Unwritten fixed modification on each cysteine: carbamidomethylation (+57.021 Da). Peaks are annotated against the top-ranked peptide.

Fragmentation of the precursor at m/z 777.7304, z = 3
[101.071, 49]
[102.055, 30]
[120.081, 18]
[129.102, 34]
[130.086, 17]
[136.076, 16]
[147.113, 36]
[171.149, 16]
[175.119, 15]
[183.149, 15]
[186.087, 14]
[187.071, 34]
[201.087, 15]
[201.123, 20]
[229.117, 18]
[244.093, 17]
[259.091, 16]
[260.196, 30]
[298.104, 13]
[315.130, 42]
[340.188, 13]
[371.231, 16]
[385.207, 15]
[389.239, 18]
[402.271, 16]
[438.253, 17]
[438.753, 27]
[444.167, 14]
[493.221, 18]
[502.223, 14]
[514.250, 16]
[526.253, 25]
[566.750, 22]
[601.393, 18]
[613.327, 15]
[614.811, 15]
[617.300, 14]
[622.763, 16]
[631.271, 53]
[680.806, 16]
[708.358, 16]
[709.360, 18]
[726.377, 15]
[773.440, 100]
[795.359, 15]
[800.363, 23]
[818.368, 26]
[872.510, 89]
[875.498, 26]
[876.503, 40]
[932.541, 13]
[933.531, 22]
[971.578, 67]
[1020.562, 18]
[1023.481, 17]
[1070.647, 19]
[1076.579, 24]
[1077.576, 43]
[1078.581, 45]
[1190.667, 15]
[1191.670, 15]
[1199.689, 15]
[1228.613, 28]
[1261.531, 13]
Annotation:
147.113 y1
260.196 y2
389.239 y3
601.393 y5
773.440 y7
872.510 y8
971.578 y9
1070.647 y10
1199.689 y11
187.071 b2
818.368 b7
502.223 b9²⁺
566.750 b10²⁺
1261.531 b11
631.271 b11²⁺
680.806 b12²⁺
129.102 y1-H2O
130.086 y1-NH3
371.231 y3-H2O
298.104 b3-H2O
800.363 b7-H2O
493.221 b9-H2O²⁺
622.763 b11-NH3²⁺
102.055 a1
186.087 internal NA
201.087 internal AE
201.123 internal EV-CO
229.117 internal EV
259.091 internal EE
315.130 internal NAE
385.207 internal VGDL
101.071 Q immonium
Call: EGEKM[+15.9949]QVNAEEVVVGDLVEIK, 0.99
Mods: oxidation on M5
Theoretical neutral mass: 2330.1675 Da
Protein match: Sodium/potassium-transporting ATPase subunit alpha-3 (Atp1a3, Q6PIC6)

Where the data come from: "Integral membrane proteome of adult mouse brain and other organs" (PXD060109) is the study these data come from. The sample derives from Mus musculus. Conditions of this sample: genotype: wild type; material: forebrain; extract: integral membrane fraction (carbonate-extracted); time: adult. Digestion protease: trypsin.